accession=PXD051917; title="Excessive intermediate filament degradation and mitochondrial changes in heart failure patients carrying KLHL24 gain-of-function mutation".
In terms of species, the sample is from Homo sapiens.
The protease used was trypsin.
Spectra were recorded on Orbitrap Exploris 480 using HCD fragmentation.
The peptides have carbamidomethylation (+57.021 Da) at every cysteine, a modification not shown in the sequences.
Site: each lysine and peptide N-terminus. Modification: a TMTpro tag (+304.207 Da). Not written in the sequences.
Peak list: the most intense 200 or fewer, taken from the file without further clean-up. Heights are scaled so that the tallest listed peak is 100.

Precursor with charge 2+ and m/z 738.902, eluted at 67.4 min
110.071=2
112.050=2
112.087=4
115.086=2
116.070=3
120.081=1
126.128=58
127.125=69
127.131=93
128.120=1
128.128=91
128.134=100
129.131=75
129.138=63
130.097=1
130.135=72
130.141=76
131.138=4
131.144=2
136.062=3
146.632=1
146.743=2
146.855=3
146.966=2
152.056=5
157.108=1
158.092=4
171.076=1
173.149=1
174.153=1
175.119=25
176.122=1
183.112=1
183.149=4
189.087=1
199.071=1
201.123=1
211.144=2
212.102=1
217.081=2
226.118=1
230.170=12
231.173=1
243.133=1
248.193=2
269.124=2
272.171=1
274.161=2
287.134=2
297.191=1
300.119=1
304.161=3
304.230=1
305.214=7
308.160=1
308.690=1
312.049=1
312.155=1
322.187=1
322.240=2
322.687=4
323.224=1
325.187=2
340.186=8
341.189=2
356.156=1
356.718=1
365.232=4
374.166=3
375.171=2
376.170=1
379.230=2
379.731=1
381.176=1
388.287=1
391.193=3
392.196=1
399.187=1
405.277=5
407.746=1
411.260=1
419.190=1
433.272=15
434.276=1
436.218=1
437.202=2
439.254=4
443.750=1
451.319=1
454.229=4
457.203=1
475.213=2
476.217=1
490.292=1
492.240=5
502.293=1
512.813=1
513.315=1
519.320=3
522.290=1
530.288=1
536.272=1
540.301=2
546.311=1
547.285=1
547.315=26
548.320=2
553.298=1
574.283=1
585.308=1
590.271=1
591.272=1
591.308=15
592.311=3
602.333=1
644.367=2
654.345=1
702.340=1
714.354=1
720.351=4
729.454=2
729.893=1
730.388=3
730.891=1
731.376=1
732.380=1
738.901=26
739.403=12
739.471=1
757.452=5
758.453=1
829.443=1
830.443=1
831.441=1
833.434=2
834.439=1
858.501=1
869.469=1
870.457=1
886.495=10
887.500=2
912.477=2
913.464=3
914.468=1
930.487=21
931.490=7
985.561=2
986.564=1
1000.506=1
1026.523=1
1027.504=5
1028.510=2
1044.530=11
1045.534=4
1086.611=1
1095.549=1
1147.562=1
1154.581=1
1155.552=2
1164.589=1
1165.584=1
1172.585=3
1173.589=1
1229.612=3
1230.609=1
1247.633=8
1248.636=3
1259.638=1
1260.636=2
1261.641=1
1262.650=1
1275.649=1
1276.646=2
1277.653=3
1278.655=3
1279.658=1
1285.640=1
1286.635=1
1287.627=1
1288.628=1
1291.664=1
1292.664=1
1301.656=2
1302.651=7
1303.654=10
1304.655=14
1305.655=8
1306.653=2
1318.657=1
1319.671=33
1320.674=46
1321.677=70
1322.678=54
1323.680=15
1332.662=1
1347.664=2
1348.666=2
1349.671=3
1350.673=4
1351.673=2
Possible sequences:
1. QNPIEVTSER [0.99]
PTMs: only the fixed ones
Monoisotopic mass: 1475.7905 Da
Matched intensity: 69%
Precursor neutral mass: 1475.789 Da
Order not shown by the fragments: none
Assignments: 175.119 (y1), 304.161 (y2), 391.193 (y3), 492.240 (y4), 591.308 (y5), 720.351 (y6), 833.434 (y7), 930.487 (y8), 1044.530 (y9), 433.272 (b1), 547.315 (b2), 644.367 (b3), 757.452 (b4), 886.495 (b5), 985.561 (b6), 1086.611 (b7), 157.108 (y1-18), 158.092 (y1-17), 287.134 (y2-17), 374.166 (y3-17), 475.213 (y4-17), 574.283 (y5-17), 702.340 (y6-18), 912.477 (y8-18), 913.464 (y8-17), 1026.523 (y9-18), 1027.504 (y9-17), 530.288 (b2-17), 869.469 (b5-17), 405.277 (a1), 519.320 (a2), 729.454 (a4), 858.501 (a5), 729.893 (precursor-18^2), 730.388 (precursor-17^2), 738.901 (precursor^2), 325.187 (internal-NPI), 340.186 (internal-PIE), 439.254 (internal-PIEV), 454.229 (internal-NPIE), 540.301 (internal-PIEVT), 112.087 (immonium R-17), 305.214 (tag ion), 126.128 (reporter), 127.125 (reporter), 127.131 (reporter), 128.128 (reporter), 128.134 (reporter), 129.131 (reporter), 129.138 (reporter), 130.135 (reporter), 130.141 (reporter), 131.138 (reporter), 131.144 (reporter), 176.122 (y1 M+1), 341.189 (internal-PIE M+1), 375.171 (y3-17 M+1), 392.196 (y3 M+1), 434.276 (b1 M+1), 476.217 (y4-17 M+1), 548.320 (b2 M+1), 592.311 (y5 M+1), 730.891 (precursor-17^2 M+1), 739.403 (precursor^2 M+1), 758.453 (b4 M+1), 834.439 (y7 M+1), 887.500 (b5 M+1), 914.468 (y8-17 M+1), 931.490 (y8 M+1), 986.564 (b6 M+1), 1028.510 (y9-17 M+1), 1045.534 (y9 M+1)